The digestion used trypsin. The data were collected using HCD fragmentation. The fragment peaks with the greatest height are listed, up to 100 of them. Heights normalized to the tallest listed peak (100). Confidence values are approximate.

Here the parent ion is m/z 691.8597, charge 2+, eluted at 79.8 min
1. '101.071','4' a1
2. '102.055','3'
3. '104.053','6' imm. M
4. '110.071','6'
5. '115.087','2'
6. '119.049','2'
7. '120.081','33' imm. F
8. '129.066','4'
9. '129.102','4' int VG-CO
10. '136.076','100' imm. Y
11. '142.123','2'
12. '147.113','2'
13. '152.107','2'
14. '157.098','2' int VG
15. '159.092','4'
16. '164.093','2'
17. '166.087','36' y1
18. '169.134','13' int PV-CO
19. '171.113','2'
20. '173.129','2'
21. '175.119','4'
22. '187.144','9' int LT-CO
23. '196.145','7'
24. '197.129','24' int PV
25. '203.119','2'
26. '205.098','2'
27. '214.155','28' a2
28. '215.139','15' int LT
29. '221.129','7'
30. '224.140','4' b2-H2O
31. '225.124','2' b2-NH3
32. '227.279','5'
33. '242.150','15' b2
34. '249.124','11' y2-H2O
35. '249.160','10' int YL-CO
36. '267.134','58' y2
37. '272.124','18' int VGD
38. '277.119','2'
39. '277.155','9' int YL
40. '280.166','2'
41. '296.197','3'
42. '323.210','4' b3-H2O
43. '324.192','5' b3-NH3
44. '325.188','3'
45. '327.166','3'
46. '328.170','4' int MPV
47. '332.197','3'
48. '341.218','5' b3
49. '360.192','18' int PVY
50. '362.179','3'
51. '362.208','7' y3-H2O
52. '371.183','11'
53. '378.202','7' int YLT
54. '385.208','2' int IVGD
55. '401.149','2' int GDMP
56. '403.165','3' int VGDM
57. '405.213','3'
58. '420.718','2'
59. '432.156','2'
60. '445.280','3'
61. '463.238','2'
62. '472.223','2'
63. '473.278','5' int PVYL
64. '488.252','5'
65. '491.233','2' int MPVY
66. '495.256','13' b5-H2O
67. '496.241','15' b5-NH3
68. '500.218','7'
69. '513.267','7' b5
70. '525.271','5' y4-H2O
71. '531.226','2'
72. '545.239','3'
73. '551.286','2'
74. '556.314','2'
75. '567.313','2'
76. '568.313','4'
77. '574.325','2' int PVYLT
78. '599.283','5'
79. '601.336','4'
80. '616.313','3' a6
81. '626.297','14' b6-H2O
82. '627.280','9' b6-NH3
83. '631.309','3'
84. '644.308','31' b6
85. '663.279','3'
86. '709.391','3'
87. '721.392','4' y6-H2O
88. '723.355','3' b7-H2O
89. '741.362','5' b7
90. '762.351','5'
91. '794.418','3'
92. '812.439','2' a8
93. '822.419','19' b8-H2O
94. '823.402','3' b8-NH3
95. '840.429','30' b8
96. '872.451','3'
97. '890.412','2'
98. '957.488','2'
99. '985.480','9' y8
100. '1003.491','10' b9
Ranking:
#1 QIVGDMPVYLTF, secure, 99%
PTMs: none
Explained intensity: 80%
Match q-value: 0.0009